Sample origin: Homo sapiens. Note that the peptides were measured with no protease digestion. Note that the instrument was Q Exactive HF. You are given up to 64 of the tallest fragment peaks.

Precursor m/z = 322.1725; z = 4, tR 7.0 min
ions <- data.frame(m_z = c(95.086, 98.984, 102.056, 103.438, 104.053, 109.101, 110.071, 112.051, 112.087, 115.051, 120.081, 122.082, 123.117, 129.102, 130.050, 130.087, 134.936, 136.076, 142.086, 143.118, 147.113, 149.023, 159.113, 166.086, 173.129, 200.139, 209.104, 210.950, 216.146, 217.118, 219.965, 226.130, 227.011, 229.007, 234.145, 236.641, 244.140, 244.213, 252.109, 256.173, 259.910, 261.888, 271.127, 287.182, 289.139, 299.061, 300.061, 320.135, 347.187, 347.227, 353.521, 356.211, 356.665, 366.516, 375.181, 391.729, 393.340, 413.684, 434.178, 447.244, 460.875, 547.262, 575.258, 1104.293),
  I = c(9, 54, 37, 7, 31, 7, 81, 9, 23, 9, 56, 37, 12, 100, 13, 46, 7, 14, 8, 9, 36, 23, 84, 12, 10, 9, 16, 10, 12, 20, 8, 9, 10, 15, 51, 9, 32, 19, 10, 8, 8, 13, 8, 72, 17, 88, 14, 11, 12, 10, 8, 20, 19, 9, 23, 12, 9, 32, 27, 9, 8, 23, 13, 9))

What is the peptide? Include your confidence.
- RSMEAHNILSK (prob. 99%)

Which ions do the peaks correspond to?
ion	m/z
imm. E	102.056
imm. M	104.053
imm. H	110.071
imm. R-NH3	112.087
y1-H2O	129.102
y1-NH3	130.087
y1	147.113
a2	216.146
y2-NH3	217.118
b2-H2O	226.130
y2	234.145
b2	244.140
a3	347.187
y3	347.227
y6++	356.211
b6++	356.665
b3	375.181
y7++	391.729
b7++	413.684
y8-H2O++	447.244
a5	547.262
b5	575.258

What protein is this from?
RNA polymerase II subunit A C-terminal domain phosphatase SSU72 (SSU72, Q9NP77), residues 18 to 28.

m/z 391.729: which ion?
The ion y7++ accounts for m/z 391.729: the last 7 residues (AHNILSK), charge 2+.

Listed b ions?
b2, b3, b5, b6 and b7.

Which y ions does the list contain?
y1, y2, y3, y6 and y7.